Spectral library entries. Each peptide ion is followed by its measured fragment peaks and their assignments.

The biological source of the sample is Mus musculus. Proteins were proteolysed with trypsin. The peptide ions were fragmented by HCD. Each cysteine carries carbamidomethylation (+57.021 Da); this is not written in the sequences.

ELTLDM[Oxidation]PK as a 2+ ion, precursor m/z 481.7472
100.4610	6	?
110.0716	21	?
113.4143	6	?
120.0810	28	?
129.0659	7	?
129.1025	39	y(1)-18
136.0758	10	?
145.0613	7	?
145.0721	10	?
147.1131	9	y(1)
157.0718	7	?
169.1335	26	?
173.0557	35	?
175.1189	8	?
187.1441	41	?
188.0776	8	?
189.0871	7	?
197.1285	75	?
215.1390	100	a(2)
217.1044	9	?
225.1233	19	b(2)-18
225.2058	23	?
226.1551	12	y(2)-18
241.1043	7	?
243.1344	7	b(2)
244.1657	72	y(2)
252.1213	8	?
263.0695	7	?
301.1369	9	?
305.6601	6	?
326.1704	19	b(3)-18
327.2024	8	y(3)-64
330.1655	19	internal TLD
360.6769	6	?
385.1706	7	?
391.2010	12	y(3)
393.2498	30	?
442.2285	29	y(4)-64
454.3496	10	?
457.2015	7	?
477.2008	7	internal TLDM[Oxidation]
497.3294	6	?
506.2279	82	y(4)
555.3159	32	y(5)-64
600.3835	19	?
619.3141	50	y(5)
656.3621	53	y(6)-64
683.4195	7	?
715.3679	6	?
720.3574	53	y(6)
Reliability: 0.99

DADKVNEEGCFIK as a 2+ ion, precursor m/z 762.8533
101.1080	2	imm. K
110.0717	9	?
120.0811	30	imm. F
129.1025	100	y(1)-18
130.0656	2	?
130.0866	17	y(1)-17
133.0432	3	imm. C(cam)
136.0756	4	?
147.1131	28	y(1)
159.0767	20	a(2)
159.0917	3	?
175.1188	3	?
186.0879	3	?
187.0715	17	b(2)
209.0919	4	?
226.1189	36	?
229.1044	3	?
233.1657	3	?
244.1294	35	internal DK
246.1559	3	?
260.1970	12	y(2)
272.1103	3	?
289.1365	3	?
301.1368	9	?
302.0981	11	b(3)
307.1420	2	?
313.1363	4	?
315.1671	3	internal ADK
323.1456	4	?
325.1864	2	?
333.9382	2	?
342.1626	3	?
343.1973	3	internal DKV
344.1427	4	?
352.1632	2	?
356.1429	4	?
365.1278	4	internal GCF
373.1693	14	?
373.2084	3	?
385.1689	16	?
395.8365	3	?
397.1680	4	?
407.2654	11	y(3)
412.1832	9	b(4)-18
414.1974	3	?
414.2340	3	internal ADKV
426.1960	3	?
428.1751	14	?
430.1932	13	b(4)
445.2016	12	?
457.2015	33	?
469.2013	13	?
486.2262	3	?
498.2267	4	?
500.2081	12	?
501.2670	10	a(5)
511.2517	21	b(5)-18
512.2072	12	?
517.2336	3	?
529.2311	21	?
529.2632	26	b(5)
541.2342	18	?
560.2778	12	?
567.2948	4	y(4)
584.2407	4	?
601.2666	10	?
612.3045	16	y(10)(2+)
624.3167	30	y(5)
643.3030	3	b(6)
659.3456	7	?
669.8206	4	y(11)(2+)
709.2620	2	?
753.3606	21	y(6)
754.3453	11	precursor-17(2+)
772.3464	9	b(7)
822.4165	3	?
864.3919	3	y(7)-18
882.4056	19	y(7)
901.3870	3	b(8)
932.3871	3	?
958.4106	5	b(9)
979.4163	11	y(8)-17
996.4462	98	y(8)
1078.4851	3	y(9)-17
1095.5157	68	y(9)
1118.4430	10	b(10)
1223.6027	4	y(10)
1248.4786	3	b(11)-17
1265.5089	11	b(11)
Reliability: 0.99